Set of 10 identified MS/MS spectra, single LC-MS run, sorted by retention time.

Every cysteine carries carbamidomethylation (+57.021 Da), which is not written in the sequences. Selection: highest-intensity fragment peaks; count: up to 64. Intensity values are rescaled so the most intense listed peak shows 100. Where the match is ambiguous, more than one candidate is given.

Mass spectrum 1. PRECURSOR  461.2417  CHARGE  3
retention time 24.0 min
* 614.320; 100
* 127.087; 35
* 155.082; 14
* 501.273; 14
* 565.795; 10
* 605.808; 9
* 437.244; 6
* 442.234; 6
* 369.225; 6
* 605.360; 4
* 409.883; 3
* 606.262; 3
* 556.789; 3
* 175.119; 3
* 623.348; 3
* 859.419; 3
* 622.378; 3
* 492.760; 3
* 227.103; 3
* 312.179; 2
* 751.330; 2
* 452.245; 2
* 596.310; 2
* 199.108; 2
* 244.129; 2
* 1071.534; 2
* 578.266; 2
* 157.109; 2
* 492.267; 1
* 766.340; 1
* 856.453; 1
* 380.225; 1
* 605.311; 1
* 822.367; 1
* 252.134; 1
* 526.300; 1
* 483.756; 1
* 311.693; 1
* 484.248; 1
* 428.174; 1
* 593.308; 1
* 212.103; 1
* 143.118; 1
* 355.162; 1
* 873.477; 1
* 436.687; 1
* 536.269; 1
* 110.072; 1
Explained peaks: y1 +R (175.12) | y3 +PP (369.23) | y5 +PR (622.38) | y5^2+ (311.69) | y6^2+ +H (380.23) | y8 +GG (873.48) | y8^2+ (437.24) | y9^2+ +Q (501.27) | y10^2+ +Q(deam) (565.80) | y11^2+ +P (614.32) | y11^3+ (409.88) | y12^3+ +P (442.23) | b2 +GP (155.08) | b3 +P (252.13) | y1-H2O (157.11) | y8-NH3 (856.45) | y9-NH3^2+ (492.76) | y11-NH3^2+ (605.81) | a2 (127.09) | internal-PQ(deam)-CO (199.11) | internal-PQ(deam) (227.10) | internal-PQ(deam)Q (355.16) | internal-PQ(deam)QGGH (606.26) | imm. H (110.07)
Best candidate: GPPQ(deam)QGGHPRPPR
Conf.: 98%
Also possible: nothing close
Formula: C59H92N22O17; Calculated mass: 1380.7011 Da; Residues the ladder does not order: P9-R10

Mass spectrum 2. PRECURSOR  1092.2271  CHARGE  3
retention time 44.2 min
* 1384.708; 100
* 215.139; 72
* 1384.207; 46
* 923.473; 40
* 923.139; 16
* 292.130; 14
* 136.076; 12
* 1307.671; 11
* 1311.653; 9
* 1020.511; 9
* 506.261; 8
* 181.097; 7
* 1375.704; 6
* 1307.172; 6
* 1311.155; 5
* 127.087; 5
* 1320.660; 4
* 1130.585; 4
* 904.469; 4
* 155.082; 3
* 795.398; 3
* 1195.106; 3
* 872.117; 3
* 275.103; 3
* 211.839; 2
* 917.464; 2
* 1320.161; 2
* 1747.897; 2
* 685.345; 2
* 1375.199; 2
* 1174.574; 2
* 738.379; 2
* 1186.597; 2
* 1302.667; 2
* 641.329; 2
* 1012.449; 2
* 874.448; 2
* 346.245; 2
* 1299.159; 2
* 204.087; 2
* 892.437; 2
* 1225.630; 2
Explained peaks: y6 (641.33) | y7 +P (738.38) | y8 +G (795.40) | y10 +PQ (1020.51) | y23^2+ (1130.59) | y26^2+ +PQQ (1307.17) | y28^2+ +GP (1384.21) | b2 +PG (155.08) | y28-H2O^2+ (1375.20) | y28-NH3^2+ (1375.70) | a2 (127.09) | y26^2+ isotope (1307.67) | y28^2+ isotope (1384.71)
Best candidate: PGKPQGPPQQGGNRPQGPPPPGKPQGPPPQGDK
Conf.: 90%
Also possible: nothing close
Formula: C143H224N46O43; Calculated mass: 3273.6755 Da; Residues the ladder does not order: P1-G2, K3-Q5, G6-P7, P8-Q10, G11-K23, P24-Q25, P28-K33

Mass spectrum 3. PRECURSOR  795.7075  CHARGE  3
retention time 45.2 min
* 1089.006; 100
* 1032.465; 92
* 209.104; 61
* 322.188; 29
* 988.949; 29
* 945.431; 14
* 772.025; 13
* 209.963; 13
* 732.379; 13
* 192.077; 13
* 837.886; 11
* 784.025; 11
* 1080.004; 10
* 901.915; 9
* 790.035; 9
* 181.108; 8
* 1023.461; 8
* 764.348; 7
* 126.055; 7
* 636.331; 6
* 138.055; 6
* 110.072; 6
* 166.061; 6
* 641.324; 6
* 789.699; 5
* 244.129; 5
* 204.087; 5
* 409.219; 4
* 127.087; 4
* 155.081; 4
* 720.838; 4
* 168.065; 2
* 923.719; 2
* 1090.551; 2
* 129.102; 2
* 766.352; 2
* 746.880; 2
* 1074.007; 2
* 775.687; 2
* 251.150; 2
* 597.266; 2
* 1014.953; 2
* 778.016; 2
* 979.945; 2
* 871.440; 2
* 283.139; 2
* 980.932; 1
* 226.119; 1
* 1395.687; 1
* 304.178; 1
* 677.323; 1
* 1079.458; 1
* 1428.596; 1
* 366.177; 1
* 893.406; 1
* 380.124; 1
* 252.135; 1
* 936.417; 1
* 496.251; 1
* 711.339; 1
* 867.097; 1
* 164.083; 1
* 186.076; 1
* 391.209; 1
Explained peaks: y6 (636.33) | y13^2+ (677.32) | y14^2+ +S (720.84) | y15^2+ +S (764.35) | y16^2+ +F (837.89) | y17^2+ +Q (901.92) | y19^2+ +SS (988.95) | y21^2+ +LS (1089.01) | y22^3+ +H (772.03) | b2 +AH (209.10) | b3 +L (322.19) | b4 +S (409.22) | b5 +S (496.25) | b7 +SQ (711.34) | b10 +FSS (1032.47) | y17-NH3^2+ (893.41) | y19-H2O^2+ (979.95) | y20-H2O^2+ (1023.46) | y21-H2O^2+ (1080.00) | b3-H2O (304.18) | b4-H2O (391.21) | b6-H2O^2+ (283.14) | a2 (181.11) | parent-H2O^3+ (789.70) | parent-NH3^3+ (790.04) | internal-HL (251.15) | imm. H (110.07)
Best candidate: AHLSSSQFSSGSQSSRDVTSSSR
Conf.: 90%
Also possible: nothing close
Formula: C94H153N33O40; Calculated mass: 2384.0953 Da; Residues the ladder does not order: G11-D17, V18-R23

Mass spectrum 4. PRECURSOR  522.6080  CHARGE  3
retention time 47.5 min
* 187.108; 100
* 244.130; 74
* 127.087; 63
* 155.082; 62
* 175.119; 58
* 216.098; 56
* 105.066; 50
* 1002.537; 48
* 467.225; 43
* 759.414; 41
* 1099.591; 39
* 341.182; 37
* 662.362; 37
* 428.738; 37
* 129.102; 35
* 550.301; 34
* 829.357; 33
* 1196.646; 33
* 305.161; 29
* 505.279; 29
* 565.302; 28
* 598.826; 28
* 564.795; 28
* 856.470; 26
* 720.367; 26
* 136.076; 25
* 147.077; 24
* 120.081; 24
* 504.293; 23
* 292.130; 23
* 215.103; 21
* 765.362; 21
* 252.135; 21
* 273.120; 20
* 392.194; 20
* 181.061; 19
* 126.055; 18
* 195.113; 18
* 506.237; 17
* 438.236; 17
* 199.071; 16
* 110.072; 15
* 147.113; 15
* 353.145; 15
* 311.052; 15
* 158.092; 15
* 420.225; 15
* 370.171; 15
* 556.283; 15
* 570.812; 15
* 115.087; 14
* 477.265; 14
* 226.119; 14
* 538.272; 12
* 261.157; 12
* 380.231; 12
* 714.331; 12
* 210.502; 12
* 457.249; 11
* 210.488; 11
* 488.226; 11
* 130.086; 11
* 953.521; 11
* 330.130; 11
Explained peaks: y1 +Q (147.08) | y2 +P (244.13) | y3 +P (341.18) | y4 +P (438.24) | y7 +PQG (720.37) | y10 +PGK (1002.54) | y11 +P (1099.59) | y11^2+ (550.30) | y12 +P (1196.65) | y12^2+ (598.83) | b2 +SQ (216.10) | b3 +G (273.12) | b4 +P (370.17) | b5 +P (467.23) | b12^2+ (564.80) | y2-H2O (226.12) | y4-H2O (420.23) | b2-NH3 (199.07) | b4-NH3 (353.15) | b12-NH3^2+ (556.28) | internal-GPP (252.14) | internal-PPGK (380.23)
Best candidate: SQGPPPPGKPQGPPPQ
Conf.: 99%
Also possible: nothing close
Formula: C70H108N20O21; Calculated mass: 1564.7998 Da; Residues the ladder does not order: S1-Q2, P7-K9, P10-G12

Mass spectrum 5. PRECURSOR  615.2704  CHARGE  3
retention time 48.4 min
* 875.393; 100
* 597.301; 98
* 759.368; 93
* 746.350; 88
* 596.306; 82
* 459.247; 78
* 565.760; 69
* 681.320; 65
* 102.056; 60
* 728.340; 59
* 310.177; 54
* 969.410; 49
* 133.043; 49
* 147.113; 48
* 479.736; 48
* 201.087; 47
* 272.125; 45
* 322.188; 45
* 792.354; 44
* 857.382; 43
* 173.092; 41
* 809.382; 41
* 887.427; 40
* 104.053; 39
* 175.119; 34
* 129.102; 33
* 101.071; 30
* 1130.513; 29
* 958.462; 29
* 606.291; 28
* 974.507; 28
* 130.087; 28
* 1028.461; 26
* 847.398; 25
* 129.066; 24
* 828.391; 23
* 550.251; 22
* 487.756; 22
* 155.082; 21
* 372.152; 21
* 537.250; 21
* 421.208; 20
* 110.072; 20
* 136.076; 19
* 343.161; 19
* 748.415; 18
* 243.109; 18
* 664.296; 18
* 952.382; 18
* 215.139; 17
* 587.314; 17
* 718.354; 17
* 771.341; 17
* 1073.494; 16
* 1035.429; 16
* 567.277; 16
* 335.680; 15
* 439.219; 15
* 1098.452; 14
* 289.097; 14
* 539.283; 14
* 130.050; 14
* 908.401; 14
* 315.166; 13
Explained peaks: y1 +K (147.11) | y2 +Y (310.18) | y3 +E (439.22) | y4 +Q (567.28) | y5 +N (681.32) | y6 +Q (809.38) | y7 +C (969.41) | y8 +E (1098.45) | b6 (746.35) | b7 +E (875.39) | b8 +C (1035.43) | y1-H2O (129.10) | y1-NH3 (130.09) | y3-H2O (421.21) | y4-NH3 (550.25) | y5-NH3 (664.30) | y6-NH3 (792.35) | y7-NH3 (952.38) | b5-H2O (597.30) | b6-H2O (728.34) | b7-H2O (857.38) | a1 (102.06) | a2 (215.14) | a6 (718.35) | a7 (847.40) | internal-QN (243.11) | internal-CQ (289.10) | internal-NQE (372.15) | imm. Q (101.07) | imm. M (104.05) | imm. C(cam) (133.04) | imm. Y (136.08)
Best candidate: ELRSEMECQNQEYK
Conf.: 99%
Also possible: nothing close
Formula: C74H118N22O29S2; Calculated mass: 1842.7876 Da; Residues the ladder does not order: E1-M6

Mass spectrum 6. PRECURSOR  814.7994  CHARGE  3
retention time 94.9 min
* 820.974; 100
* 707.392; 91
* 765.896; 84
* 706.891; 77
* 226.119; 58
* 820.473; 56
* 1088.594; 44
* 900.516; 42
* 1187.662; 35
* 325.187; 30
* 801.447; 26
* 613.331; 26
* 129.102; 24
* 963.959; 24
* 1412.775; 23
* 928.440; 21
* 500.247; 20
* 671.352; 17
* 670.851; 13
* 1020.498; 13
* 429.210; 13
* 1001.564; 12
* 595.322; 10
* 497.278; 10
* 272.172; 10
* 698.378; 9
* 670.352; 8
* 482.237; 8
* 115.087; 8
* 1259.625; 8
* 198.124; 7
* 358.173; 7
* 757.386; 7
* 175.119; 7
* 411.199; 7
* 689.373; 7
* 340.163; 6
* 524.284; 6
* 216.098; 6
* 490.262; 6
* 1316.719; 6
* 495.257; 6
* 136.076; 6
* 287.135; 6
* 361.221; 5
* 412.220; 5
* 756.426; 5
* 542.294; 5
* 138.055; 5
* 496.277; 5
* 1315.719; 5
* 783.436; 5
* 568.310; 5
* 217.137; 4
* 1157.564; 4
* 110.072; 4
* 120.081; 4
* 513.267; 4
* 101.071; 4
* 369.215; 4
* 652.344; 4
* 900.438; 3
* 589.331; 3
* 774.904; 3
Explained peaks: y1 +R (175.12) | y3 +VS (361.22) | y4 +E (490.26) | y5 +V (589.33) | y8 +PTL (900.52) | y9 +T (1001.56) | y10 +S (1088.59) | y11 +V (1187.66) | y12 +Q (1315.72) | y13 +P (1412.78) | y13^2+ (706.89) | y14^2+ +V (756.43) | b14^2+ (820.47) | y13-NH3^2+ (698.38) | internal-VPQ (325.19) | internal-PQVS (412.22) | internal-PQVST (513.27) | imm. Q (101.07) | imm. Y (136.08) | y13^2+ isotope (707.39) | b14^2+ isotope (820.97) | y12 isotope (1316.72)
Best candidate: (ac)-LVRYTKKVPQVSTPTLVEVSR
Conf.: 90%
Also possible: nothing close
Formula: C110H188N30O32; Calculated mass: 2441.4006 Da; Residues the ladder does not order: L1-K7, T15-L16, V19-S20

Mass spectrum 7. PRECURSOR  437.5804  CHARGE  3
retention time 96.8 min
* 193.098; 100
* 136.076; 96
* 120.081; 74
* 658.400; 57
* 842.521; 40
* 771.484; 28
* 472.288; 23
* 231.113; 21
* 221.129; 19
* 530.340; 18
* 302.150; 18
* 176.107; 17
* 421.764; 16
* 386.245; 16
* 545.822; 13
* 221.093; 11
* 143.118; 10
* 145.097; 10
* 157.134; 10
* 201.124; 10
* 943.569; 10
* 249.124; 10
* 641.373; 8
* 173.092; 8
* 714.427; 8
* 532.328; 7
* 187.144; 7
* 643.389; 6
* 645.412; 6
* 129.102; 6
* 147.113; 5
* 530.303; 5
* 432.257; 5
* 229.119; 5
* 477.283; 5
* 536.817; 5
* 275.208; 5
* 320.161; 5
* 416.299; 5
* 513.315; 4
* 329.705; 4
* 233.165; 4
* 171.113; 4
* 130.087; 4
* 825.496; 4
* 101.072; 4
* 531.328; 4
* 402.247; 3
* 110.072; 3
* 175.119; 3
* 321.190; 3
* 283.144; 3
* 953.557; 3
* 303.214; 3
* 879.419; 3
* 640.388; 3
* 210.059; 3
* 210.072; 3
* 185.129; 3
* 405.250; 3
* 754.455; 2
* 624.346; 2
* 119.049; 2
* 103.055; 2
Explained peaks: y1 +K (147.11) | y2 +R (303.21) | y3 +L (416.30) | y4 +N (530.34) | y5 +Q (658.40) | y5^2+ (329.71) | y6 +I (771.48) | y6^2+ (386.25) | y7 +A (842.52) | y7^2+ (421.76) | y8 +T (943.57) | y8^2+ (472.29) | y9^2+ +F (545.82) | b2 +GY (221.09) | y1-H2O (129.10) | y1-NH3 (130.09) | y4-NH3 (513.32) | y5-NH3 (641.37) | y5-NH3^2+ (321.19) | y6-NH3 (754.46) | y7-NH3 (825.50) | y9-H2O^2+ (536.82) | a2 (193.10) | internal-TA-CO (145.10) | internal-AI-CO (157.13) | internal-TA (173.09) | internal-AI (185.13) | internal-FT-CO (221.13) | internal-FT-H2O (231.11) | internal-FT (249.12) | internal-FTA-H2O (302.15) | internal-FTA (320.16) | imm. Q (101.07) | imm. F (120.08) | imm. Y (136.08)
Best candidate: GYFTAIQNLRK
Conf.: 99%
Also possible: nothing close
Formula: C60H95N17O16; Calculated mass: 1309.7143 Da; Residues the ladder does not order: G1-Y2

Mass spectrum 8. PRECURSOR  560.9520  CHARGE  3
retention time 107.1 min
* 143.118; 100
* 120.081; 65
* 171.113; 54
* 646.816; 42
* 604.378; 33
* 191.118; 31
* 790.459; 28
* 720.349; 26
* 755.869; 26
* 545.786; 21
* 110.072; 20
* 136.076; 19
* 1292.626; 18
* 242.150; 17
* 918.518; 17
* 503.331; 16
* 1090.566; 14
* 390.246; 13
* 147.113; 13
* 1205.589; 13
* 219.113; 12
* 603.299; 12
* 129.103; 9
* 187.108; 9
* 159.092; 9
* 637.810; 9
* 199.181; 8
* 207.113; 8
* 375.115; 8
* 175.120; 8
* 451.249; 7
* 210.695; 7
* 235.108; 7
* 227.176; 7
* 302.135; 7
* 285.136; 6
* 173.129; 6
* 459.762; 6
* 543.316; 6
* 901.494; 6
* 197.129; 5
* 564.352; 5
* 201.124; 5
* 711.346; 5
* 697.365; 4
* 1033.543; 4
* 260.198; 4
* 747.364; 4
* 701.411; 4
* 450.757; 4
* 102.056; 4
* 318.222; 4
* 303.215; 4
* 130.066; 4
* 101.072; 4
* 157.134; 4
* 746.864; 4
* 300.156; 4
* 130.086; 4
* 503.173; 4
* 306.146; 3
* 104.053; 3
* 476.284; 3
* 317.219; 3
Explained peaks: y1 +K (147.11) | y2 +R (303.22) | y3 +S (390.25) | y4 +L (503.33) | y5 +T (604.38) | y6 +W (790.46) | y7 +Q (918.52) | y7^2+ (459.76) | y8 +D (1033.54) | y9 +G (1090.57) | y9^2+ (545.79) | y10 +D (1205.59) | y10^2+ (603.30) | y11 +S (1292.63) | y11^2+ (646.82) | y12^2+ +F (720.35) | y13^2+ +A (755.87) | b2 +GL (171.11) | b3 +A (242.15) | y1-H2O (129.10) | y1-NH3 (130.09) | y7-NH3 (901.49) | y7-H2O^2+ (450.76) | y7-NH3^2+ (451.25) | y11-H2O^2+ (637.81) | y12-H2O^2+ (711.35) | y13-H2O^2+ (746.86) | a2 (143.12) | internal-LS-CO (173.13) | internal-AF-CO (191.12) | internal-LS (201.12) | internal-FS-CO (207.11) | internal-AF (219.11) | internal-FS (235.11) | internal-AFS (306.15) | internal-SDGD (375.12) | imm. Q (101.07) | imm. F (120.08) | imm. W (159.09) | y13-H2O^2+ isotope (747.36)
Best candidate: GLAFSDGDQWTLSRK
Conf.: 99%
Also possible: nothing close
Formula: C74H113N21O24; Calculated mass: 1679.8267 Da; Residues the ladder does not order: G1-L2

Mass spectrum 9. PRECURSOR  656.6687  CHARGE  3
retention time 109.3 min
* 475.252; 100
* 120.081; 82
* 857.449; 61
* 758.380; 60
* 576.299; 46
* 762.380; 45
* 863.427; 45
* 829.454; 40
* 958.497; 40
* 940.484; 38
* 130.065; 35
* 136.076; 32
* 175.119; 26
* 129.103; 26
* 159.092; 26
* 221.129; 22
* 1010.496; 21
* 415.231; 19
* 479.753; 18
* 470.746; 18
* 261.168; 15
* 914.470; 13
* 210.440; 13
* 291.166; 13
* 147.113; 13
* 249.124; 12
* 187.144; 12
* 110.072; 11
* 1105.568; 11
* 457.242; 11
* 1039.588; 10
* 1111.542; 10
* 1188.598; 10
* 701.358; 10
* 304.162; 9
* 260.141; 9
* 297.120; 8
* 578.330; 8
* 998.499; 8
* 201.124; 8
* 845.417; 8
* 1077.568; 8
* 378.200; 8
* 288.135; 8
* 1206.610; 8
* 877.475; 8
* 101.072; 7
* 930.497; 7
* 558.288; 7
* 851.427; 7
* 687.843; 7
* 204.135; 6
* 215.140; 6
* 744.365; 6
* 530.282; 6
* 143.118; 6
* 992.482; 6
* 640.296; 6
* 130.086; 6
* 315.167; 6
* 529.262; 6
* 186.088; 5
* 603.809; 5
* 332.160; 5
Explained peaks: y1 +K (147.11) | y2 +G (204.14) | y3 +S (291.17) | y4 +S (378.20) | y5 +P (475.25) | y6 +T (576.30) | y7 +W (762.38) | y8 +T (863.43) | y9 +F (1010.50) | y10 +T (1111.54) | b7 (701.36) | b8 +G (758.38) | b9 +V (857.45) | b10 +T (958.50) | b10^2+ (479.75) | b11 +F (1105.57) | b12 +T (1206.61) | b12^2+ (603.81) | y1-H2O (129.10) | y1-NH3 (130.09) | y5-H2O (457.24) | y6-H2O (558.29) | y7-H2O (744.37) | y8-H2O (845.42) | y9-H2O (992.48) | b10-H2O (940.48) | b10-H2O^2+ (470.75) | b12-H2O (1188.60) | b13-H2O^2+ (687.84) | a9 (829.45) | a10 (930.50) | a11 (1077.57) | internal-VT (201.12) | internal-TF-CO (221.13) | internal-TF (249.12) | internal-TW-CO (260.14) | internal-TW (288.14) | internal-ASGV (315.17) | imm. F (120.08) | imm. W (159.09)
Best candidate: TGLRDASGVTFTWTPSSGK
Conf.: 99%
Also possible: nothing close
Formula: C86H134N24O29; Calculated mass: 1966.9749 Da; Residues the ladder does not order: T1-S7

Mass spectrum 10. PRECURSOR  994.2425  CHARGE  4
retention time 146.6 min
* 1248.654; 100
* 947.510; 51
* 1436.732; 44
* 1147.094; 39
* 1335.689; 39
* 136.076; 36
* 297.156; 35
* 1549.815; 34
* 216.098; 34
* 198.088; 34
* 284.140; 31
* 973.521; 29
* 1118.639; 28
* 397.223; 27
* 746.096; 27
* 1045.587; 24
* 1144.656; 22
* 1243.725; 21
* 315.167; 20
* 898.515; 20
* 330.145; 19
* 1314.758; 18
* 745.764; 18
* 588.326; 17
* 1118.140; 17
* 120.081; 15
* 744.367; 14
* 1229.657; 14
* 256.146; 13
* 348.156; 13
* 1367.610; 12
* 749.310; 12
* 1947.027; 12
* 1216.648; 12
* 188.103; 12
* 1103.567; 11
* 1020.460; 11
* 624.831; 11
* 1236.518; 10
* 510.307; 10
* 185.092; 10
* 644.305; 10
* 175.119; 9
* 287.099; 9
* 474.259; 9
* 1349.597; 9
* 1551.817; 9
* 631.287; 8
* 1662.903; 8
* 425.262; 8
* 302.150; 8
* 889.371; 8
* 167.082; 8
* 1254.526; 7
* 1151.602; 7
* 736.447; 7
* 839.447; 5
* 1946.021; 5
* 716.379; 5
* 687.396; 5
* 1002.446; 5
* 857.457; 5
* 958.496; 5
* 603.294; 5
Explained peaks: y1 +R (175.12) | y3 +HI (425.26) | y4 +Y (588.33) | y5 +V (687.40) | y7 +PY (947.51) | y7^2+ (474.26) | y9 +GF (1151.60) | y10 +P (1248.65) | y10^2+ (624.83) | y11 +S (1335.69) | y12 +T (1436.73) | y13 +L (1549.82) | y14 +I (1662.90) | y16 +PW (1946.02) | y16^2+ (973.52) | y19^2+ +PSY (1147.09) | b2 +NT (216.10) | b3 +V (315.17) | b2-H2O (198.09) | b3-H2O (297.16) | b6-H2O (644.31) | a2 (188.10) | internal-PS-H2O (167.08) | internal-PS (185.09) | internal-PW-CO (256.15) | internal-PW (284.14) | internal-PGF (302.15) | internal-PSY-H2O (330.15) | internal-PSY (348.16) | internal-PWI (397.22) | internal-PWIL (510.31) | internal-PSYPW (631.29) | internal-PSYPWI (744.37) | imm. F (120.08) | imm. Y (136.08)
Best candidate: NTVPSYPGNTYTDTGLPSYPWILTSPGFPYVYHIR
Conf.: 90%
Also possible: nothing close
Formula: C188H265N43O53; Calculated mass: 3972.9363 Da; Residues the ladder does not order: N1-T2, P4-L16, P17-Y19, P20-W21, G27-F28, P29-Y30, H33-I34

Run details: The sample was prepared from Homo sapiens. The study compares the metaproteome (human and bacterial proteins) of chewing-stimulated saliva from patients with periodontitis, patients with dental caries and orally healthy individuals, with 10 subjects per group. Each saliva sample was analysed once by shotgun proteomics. Sample conditions: material: stimulated saliva; extract: LysC and trypsin digest; method: nano-LC C18 reversed phase, Q Exactive HF, top12 DDA HCD. How were the ions fragmented? By HCD.